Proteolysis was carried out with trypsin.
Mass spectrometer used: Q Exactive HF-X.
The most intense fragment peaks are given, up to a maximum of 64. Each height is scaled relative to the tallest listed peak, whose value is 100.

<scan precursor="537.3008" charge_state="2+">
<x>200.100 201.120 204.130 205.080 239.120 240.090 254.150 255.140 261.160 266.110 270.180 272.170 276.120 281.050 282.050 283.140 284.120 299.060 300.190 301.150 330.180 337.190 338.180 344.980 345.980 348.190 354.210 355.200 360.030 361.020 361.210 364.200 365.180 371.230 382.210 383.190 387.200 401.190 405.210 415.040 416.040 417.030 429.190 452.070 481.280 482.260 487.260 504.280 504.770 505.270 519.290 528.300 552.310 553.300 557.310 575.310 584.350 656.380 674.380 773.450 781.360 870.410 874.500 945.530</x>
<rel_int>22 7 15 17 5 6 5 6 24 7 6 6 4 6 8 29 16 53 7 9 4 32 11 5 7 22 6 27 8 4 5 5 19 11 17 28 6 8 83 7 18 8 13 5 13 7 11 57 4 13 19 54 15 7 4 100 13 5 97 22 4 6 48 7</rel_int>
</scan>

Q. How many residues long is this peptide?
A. The peptide has 12 residues.

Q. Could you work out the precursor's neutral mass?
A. With 1.00728 as the proton mass, (m/z − 1.00728) × 2 = 1072.587 Da.

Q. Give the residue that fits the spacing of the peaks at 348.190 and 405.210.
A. With a residue mass of 57.021, glycine (G) matches the gap of 57.020.

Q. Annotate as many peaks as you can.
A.
200.10  b(2)
261.16  y(3)
270.18  int(VVA)
283.14  b(3)-H2O
284.12  b(3)-NH3
300.19  int(TVV)
301.15  b(3)
330.18  y(4)-H2O
348.19  y(4)
371.23  int(ATVV)
382.21  b(4)-H2O
383.19  b(4)-NH3
387.20  y(5)-H2O
405.21  y(5)
481.28  b(5)-H2O
482.26  b(5)-NH3
487.26  y(6)-NH3
504.28  y(6)
528.30  p-H2O²⁺
552.31  b(6)-H2O
553.30  b(6)-NH3
557.31  y(7)-H2O
575.31  y(7)
656.38  y(8)-H2O
674.38  y(8)
773.45  y(9)
874.50  y(10)
945.53  y(11)

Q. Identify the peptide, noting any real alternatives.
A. QATVVAVGSGGK
Chance of being right: 99%

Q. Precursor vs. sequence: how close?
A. Calculation gives m/z 537.3011, hence an error of -0.6 ppm.

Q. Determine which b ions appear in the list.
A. b2 and b3.

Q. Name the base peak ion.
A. m/z 575.310 is y(7): the last 7 residues (AVGSGGK), charge 1+.

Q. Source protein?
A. 10 kDa heat shock protein, mitochondrial (Hspe1, P26772), residues 43 to 54.